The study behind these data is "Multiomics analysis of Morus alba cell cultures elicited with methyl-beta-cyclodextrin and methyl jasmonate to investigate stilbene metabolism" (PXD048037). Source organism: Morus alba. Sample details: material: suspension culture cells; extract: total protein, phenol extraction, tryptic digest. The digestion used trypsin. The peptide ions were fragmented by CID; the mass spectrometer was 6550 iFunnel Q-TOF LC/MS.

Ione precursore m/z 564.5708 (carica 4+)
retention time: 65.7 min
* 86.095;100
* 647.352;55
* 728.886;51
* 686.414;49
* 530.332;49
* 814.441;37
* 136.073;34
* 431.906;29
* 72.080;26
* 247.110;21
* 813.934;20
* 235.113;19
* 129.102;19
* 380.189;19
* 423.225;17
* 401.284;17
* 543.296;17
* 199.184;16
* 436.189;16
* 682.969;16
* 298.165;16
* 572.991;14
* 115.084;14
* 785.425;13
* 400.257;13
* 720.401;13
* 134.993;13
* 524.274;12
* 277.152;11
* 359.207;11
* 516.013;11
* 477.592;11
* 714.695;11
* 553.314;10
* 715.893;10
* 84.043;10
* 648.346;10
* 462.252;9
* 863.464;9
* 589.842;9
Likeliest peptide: VGKPHVAVHGPVDYLGVEILR
Match confidence: 90%
Also possible: -
Modified residues: none
Elemental formula: C104H167N29O27
Calculated monoisotopic mass: 2254.2586 Da
Precursor error: -2.0 ppm
Explained intensity: 64%
Protein match: dihydroneopterin aldolase (L484_016900, W9RVJ2)
Location: 64-84
Peak labels: 401.284 -> y3, 530.332 -> y4, 686.414 -> y6, 400.257 -> y7++, 589.842 -> b12++, 647.352 -> b13++, 431.906 -> b13+++, 728.886 -> b14++, 785.425 -> b15++, 813.934 -> b16++, 863.464 -> b17++, 129.102 -> a2, 277.152 -> int YL, 72.080 -> immonium V, 84.043 -> immonium E-H2O, 86.095 -> immonium L/I, 136.073 -> immonium Y, 814.441 -> b16++ isotope